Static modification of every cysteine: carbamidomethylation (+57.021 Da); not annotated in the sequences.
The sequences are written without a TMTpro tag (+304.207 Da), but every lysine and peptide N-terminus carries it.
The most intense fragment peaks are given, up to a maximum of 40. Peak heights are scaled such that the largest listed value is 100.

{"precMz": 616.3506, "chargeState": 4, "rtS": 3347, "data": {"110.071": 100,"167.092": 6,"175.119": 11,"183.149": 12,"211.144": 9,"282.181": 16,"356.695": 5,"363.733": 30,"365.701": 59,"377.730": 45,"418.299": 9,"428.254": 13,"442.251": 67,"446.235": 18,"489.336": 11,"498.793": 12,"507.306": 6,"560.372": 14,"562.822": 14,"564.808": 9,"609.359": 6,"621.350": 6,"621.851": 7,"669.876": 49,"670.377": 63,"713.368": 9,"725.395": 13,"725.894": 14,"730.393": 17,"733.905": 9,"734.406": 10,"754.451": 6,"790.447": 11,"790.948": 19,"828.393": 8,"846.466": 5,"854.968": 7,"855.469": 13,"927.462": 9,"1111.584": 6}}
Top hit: LAAGHELQPLAIVDQRPSSR
Confidence: 0.99
Mods: only the fixed ones; Molecular formula: C101[13C]7H181N31[15N]2O32; Explained intensity: 92%; Backbone bonds with an ion: 12 of 19; Organism: Homo sapiens; Observed mass: 2461.373 Da
Peak identities: imm. H = 110.071 | y1 = 175.119 | internal PL-CO = 183.149 | internal PL = 211.144 | internal PLA = 282.181 | y6-H2O²⁺ = 356.695 | y6²⁺ = 365.701 | b5²⁺ = 377.730 | b1 = 418.299 | b6²⁺ = 442.251 | y4 = 446.235 | b2 = 489.336 | b7²⁺ = 498.793 | b3 = 560.372 | b8²⁺ = 562.822 | y10²⁺ = 564.808 | internal PLAIVD = 609.359 | y11²⁺ = 621.350 | y11²⁺ iso1 = 621.851 | y12²⁺ = 669.876 | y12²⁺ iso1 = 670.377 | y6-NH3 = 713.368 | y13-NH3²⁺ = 725.395 | y13-NH3²⁺ iso1 = 725.894 | y6 = 730.393 | y13²⁺ = 733.905 | y13²⁺ iso1 = 734.406 | b5 = 754.451 | y14²⁺ = 790.447 | y14²⁺ iso1 = 790.948 | y7-NH3 = 828.393 | y15²⁺ = 854.968 | y15²⁺ iso1 = 855.469 | y8-NH3 = 927.462 | y10-NH3 = 1111.584

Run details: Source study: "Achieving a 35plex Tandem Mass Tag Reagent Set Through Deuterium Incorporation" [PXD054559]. Derived from Homo sapiens. Proteins were proteolysed with trypsin. Fragmentation used: HCD.